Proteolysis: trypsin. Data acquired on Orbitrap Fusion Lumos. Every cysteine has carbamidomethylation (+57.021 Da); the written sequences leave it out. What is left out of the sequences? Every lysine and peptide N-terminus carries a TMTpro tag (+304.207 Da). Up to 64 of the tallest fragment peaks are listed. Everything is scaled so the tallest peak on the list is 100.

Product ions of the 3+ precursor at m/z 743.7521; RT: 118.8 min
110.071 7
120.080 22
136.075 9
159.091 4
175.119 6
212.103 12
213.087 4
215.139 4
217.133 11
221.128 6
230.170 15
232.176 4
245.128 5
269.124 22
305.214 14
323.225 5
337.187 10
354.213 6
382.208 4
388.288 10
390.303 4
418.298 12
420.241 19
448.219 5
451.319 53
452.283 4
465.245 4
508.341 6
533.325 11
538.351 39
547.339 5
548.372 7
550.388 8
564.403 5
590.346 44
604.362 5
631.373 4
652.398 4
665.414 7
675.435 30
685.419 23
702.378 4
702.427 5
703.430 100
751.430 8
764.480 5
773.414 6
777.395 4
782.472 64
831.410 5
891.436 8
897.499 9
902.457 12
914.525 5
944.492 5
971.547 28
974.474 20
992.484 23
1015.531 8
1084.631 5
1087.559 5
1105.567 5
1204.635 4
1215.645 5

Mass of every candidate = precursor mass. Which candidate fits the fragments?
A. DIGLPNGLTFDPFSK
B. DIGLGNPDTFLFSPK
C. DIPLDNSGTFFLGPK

The answer is A.

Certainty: 99%
Identified fragments: 120.08 Imm-F, 212.10 int. PN, 213.09 int. DP, 215.14 int. LT, 217.13 int. PF-CO, 245.13 int. PF, 269.12 int. PNG, 305.21 intact tag, 382.21 int. GLPN, 420.24 b1, 451.32 y1, 533.33 b2, 538.35 y2, 590.35 b3, 675.44 a4, 685.42 y3, 703.43 b4, 782.47 y4, 897.50 y5, 914.53 b6, 971.55 b7, 1084.63 b8